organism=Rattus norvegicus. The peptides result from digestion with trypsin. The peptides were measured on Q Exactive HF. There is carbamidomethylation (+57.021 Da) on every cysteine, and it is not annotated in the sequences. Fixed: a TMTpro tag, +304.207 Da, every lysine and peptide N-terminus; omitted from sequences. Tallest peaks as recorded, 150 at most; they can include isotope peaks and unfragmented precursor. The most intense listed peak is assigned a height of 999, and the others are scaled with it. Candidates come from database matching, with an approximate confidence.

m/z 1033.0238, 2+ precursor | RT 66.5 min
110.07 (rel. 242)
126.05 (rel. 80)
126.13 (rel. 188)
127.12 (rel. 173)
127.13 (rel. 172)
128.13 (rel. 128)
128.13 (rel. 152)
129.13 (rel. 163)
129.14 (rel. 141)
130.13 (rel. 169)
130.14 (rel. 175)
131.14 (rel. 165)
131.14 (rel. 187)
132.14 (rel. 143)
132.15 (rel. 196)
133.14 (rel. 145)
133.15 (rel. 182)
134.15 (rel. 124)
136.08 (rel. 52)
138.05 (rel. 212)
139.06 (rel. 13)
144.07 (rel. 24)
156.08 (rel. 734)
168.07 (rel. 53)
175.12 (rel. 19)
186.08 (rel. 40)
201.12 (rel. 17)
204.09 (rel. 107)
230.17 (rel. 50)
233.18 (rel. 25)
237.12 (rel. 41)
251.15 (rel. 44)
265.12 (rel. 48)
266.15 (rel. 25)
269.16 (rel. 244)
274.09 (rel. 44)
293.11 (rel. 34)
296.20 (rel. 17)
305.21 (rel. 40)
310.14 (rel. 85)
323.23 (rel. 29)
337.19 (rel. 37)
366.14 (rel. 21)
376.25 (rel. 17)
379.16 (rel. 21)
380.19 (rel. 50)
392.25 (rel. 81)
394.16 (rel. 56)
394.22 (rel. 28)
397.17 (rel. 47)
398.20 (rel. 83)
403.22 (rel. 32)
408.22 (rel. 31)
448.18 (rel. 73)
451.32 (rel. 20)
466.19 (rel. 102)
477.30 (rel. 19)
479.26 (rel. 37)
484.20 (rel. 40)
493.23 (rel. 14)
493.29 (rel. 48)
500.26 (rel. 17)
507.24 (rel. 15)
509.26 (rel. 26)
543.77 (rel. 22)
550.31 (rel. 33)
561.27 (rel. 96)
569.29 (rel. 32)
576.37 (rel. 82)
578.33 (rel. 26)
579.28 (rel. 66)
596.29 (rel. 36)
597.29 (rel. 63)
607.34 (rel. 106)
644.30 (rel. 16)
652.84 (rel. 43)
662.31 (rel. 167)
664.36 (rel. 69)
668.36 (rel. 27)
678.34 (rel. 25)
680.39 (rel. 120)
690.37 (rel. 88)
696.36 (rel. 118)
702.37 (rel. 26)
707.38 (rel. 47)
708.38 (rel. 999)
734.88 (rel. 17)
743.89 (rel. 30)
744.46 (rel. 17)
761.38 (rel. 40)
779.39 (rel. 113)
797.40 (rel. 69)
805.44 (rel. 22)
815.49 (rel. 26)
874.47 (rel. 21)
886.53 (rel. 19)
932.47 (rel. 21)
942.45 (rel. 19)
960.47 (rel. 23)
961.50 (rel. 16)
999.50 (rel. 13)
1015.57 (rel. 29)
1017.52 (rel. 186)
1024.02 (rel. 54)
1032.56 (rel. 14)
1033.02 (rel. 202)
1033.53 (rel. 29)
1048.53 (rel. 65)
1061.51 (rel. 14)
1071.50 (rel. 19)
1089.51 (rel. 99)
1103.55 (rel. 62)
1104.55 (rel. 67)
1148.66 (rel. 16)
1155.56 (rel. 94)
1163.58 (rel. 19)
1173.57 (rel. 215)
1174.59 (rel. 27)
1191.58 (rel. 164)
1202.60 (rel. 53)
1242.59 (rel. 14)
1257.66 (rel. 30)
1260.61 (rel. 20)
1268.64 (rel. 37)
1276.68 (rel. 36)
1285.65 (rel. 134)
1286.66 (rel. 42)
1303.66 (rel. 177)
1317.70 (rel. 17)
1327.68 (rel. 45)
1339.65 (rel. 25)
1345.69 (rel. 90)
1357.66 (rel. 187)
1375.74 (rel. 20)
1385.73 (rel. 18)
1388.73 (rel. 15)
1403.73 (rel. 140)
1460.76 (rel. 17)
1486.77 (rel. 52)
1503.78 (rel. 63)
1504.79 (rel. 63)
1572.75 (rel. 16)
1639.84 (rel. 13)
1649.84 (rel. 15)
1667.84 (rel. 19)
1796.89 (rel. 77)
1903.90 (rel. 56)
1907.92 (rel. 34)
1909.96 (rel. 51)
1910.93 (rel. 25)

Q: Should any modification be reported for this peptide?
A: Negative.

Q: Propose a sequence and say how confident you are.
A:
#1 STGGTPPDSSLVTYELH (0.99)

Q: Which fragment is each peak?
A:
  156.08 y1
  269.16 y2
  398.20 y3
  561.27 y4
  662.31 y5
  761.38 y6
  874.47 y7
  961.50 y8
  1048.53 y9
  1260.61 y11
  1357.66 y12
  1572.75 y15
  392.25 b1
  493.29 b2
  550.31 b3
  607.34 b4
  708.38 b5
  805.44 b6
  1017.52 b8
  1104.55 b9
  1191.58 b10
  1403.73 b12
  1667.84 b14
  1796.89 b15
  1909.96 b16
  251.15 y2-H2O
  380.19 y3-H2O
  1242.59 y11-H2O
  1339.65 y12-H2O
  690.37 b5-H2O
  999.50 b8-H2O
  1173.57 b10-H2O
  1385.73 b12-H2O
  1486.77 b13-H2O
  1649.84 b14-H2O
  680.39 a5
  1163.58 a10
  1375.74 a12
  1639.84 a14
  1024.02 prec-H2O^2
  1033.02 prec^2
  201.12 internal SL
  237.12 internal TY-CO
  265.12 internal TY
  293.11 internal YE
  310.14 internal PPD
  394.16 internal TYE
  397.17 internal PPDS
  484.20 internal PPDSS
  493.23 internal VTYE
  507.24 internal TYEL
  597.29 internal PPDSSL
  110.07 imm H
  136.08 imm Y
  305.21 intact tag
  126.13 reporter
  127.12 reporter
  127.13 reporter
  128.13 reporter
  128.13 reporter
  129.13 reporter
  129.14 reporter
  130.13 reporter
  130.14 reporter
  131.14 reporter
  131.14 reporter
  132.14 reporter
  132.15 reporter
  133.14 reporter
  133.15 reporter
  134.15 reporter
  1033.53 prec^2 iso1

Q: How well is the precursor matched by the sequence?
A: From the calculated m/z, 1033.0241, an error of -0.3 ppm follows.

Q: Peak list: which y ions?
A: y1, y2, y3, y4, y5, y6, y7, y8, y9, y11, y12 and y15.